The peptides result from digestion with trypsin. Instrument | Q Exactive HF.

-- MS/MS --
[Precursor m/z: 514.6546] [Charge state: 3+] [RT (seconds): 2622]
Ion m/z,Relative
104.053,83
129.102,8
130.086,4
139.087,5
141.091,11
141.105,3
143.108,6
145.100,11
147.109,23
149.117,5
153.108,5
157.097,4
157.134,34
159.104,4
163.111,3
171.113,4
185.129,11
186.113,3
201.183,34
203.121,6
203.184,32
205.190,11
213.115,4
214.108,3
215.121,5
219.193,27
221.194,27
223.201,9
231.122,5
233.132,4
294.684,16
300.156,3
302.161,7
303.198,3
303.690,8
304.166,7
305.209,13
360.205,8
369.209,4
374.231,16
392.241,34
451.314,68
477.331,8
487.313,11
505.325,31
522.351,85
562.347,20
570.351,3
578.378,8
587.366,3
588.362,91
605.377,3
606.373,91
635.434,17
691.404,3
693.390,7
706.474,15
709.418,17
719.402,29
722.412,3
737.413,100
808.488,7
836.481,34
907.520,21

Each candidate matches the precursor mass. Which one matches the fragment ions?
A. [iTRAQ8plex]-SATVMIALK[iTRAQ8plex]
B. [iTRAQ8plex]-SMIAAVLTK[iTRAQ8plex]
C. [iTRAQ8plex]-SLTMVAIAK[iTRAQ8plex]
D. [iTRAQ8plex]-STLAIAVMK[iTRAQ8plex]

It's C: [iTRAQ8plex]-SLTMVAIAK[iTRAQ8plex]. Matched b and y ions stand at 4 for A, 2 for B, 10 for C and 3 for D.

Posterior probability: 99%
Marked peaks: 451.314 = y1; 522.351 = y2; 635.434 = y3; 706.474 = y4; 392.241 = b1; 505.325 = b2; 606.373 = b3; 737.413 = b4; 836.481 = b5; 907.520 = b6; 487.313 = b2-H2O; 588.362 = b3-H2O; 719.402 = b4-H2O; 477.331 = a2; 578.378 = a3; 709.418 = a4; 808.488 = a5; 157.134 = internal AI-CO; 171.113 = internal VA; 185.129 = internal AI; 104.053 = M immonium; 305.209 = whole tag